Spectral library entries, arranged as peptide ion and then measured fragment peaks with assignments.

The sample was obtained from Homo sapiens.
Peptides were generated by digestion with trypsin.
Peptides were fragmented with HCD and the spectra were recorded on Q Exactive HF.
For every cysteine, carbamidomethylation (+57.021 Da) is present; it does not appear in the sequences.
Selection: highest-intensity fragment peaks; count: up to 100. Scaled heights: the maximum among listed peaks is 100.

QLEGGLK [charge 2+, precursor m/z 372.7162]
m/z=129.0661, ab=10
m/z=129.1024, ab=45, id=y1-H2O
m/z=130.0865, ab=48, id=y1-NH3
m/z=141.0660, ab=10
m/z=143.1182, ab=3
m/z=147.1028, ab=1
m/z=147.1130, ab=59, id=y1
m/z=147.1264, ab=2
m/z=152.1076, ab=3
m/z=169.0619, ab=5, id=internal EG-H2O
m/z=169.1342, ab=3
m/z=187.0719, ab=4, id=internal EG
m/z=196.1448, ab=44
m/z=197.1125, ab=1
m/z=197.1287, ab=100
m/z=198.0874, ab=6
m/z=209.1289, ab=1
m/z=214.1556, ab=13, id=a2
m/z=224.1398, ab=28, id=b2-H2O
m/z=224.6089, ab=2
m/z=225.1232, ab=13, id=b2-NH3
m/z=228.1349, ab=1, id=internal GGL
m/z=242.1854, ab=2, id=y2-H2O
m/z=243.1341, ab=1, id=internal LE
m/z=244.0933, ab=12, id=internal EGG
m/z=260.1972, ab=12, id=y2
m/z=269.9778, ab=1
m/z=285.0099, ab=5
m/z=286.0101, ab=11
m/z=287.0065, ab=6
m/z=311.1707, ab=8
m/z=317.2188, ab=11, id=y3
m/z=329.1814, ab=6
m/z=353.1812, ab=6, id=b3-H2O
m/z=354.1686, ab=1, id=b3-NH3
m/z=356.0691, ab=5
m/z=357.0675, ab=3
m/z=357.1780, ab=2, id=internal LEGG
m/z=363.7115, ab=9, id=p-H2O(2+)
m/z=410.2052, ab=5, id=b4-H2O
m/z=411.1877, ab=3, id=b4-NH3
m/z=439.2290, ab=4
m/z=467.2249, ab=43, id=b5-H2O
m/z=485.2728, ab=39, id=y5-H2O
m/z=503.2828, ab=41, id=y5
m/z=552.3155, ab=13
m/z=580.3099, ab=6, id=b6-H2O
m/z=598.3174, ab=3, id=b6
m/z=616.3664, ab=7, id=y6
m/z=727.4000, ab=1
Probability correct: 0.99